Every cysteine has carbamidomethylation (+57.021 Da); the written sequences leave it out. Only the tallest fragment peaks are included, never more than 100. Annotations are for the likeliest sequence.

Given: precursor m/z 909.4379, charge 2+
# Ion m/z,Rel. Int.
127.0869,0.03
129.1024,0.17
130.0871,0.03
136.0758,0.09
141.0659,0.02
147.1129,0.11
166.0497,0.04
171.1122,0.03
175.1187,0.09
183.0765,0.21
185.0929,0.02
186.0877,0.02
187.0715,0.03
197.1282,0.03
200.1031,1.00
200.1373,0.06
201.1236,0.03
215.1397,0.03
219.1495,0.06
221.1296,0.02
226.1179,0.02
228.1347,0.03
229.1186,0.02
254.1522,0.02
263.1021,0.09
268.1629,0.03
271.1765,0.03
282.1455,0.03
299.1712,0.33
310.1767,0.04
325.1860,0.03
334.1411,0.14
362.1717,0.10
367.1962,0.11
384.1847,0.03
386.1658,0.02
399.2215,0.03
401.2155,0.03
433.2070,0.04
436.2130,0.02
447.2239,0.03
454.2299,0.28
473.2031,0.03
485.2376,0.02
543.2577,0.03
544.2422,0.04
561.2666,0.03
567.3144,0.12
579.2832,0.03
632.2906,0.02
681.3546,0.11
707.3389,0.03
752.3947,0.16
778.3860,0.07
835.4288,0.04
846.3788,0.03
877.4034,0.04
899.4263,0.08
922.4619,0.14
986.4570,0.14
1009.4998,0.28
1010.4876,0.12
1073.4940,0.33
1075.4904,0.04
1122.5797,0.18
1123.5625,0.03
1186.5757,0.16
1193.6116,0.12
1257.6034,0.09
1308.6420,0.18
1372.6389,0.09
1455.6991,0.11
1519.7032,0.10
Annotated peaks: 129.1024 (y1-18) | 130.0871 (y1-17) | 136.0758 (Y immonium) | 147.1129 (y1) | 183.0765 (b2-17) | 186.0877 (internal-AN) | 187.0715 (internal-DA) | 200.1031 (b2) | 200.1373 (internal-QV-28) | 201.1236 (internal-LS) | 228.1347 (internal-QV) | 263.1021 (internal-FD) | 271.1765 (a3) | 282.1455 (b3-17) | 299.1712 (b3) | 310.1767 (y2) | 334.1411 (internal-FDA) | 362.1717 (internal-VFD) | 367.1962 (y3) | 433.2070 (internal-VFDA) | 436.2130 (y4-18) | 447.2239 (internal-FDAL) | 454.2299 (y4) | 543.2577 (b5-18) | 544.2422 (b5-17) | 561.2666 (b5) | 567.3144 (y5) | 681.3546 (y6) | 752.3947 (y7) | 835.4288 (y8-64) | 899.4263 (y8) | 922.4619 (y9-64) | 986.4570 (y9) | 1009.4998 (y10-64) | 1073.4940 (y10) | 1122.5797 (y11-64) | 1186.5757 (y11) | 1193.6116 (y12-64) | 1257.6034 (y12) | 1308.6420 (y13-64) | 1372.6389 (y13) | 1519.7032 (y14)
Candidate: AQVFDALSSM(+15.99)ANISGYK (99%)
Mods: oxidation on M10
Monoisotopic mass: 1816.8666 Da
Precursor mass error: -2.9 ppm
Cleavages seen: 15 of 16
Protein: proton-translocating NAD(P)(+) transhydrogenase (DPMN_021025, A0A9D4NLI1)
Protein positions: 178-194
Stretches of unproven order: A1-Q2

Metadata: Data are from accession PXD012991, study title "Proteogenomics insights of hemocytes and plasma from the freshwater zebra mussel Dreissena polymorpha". The sample is from Dreissena polymorpha. Digest: trypsin. Acquisition instrument: Q Exactive.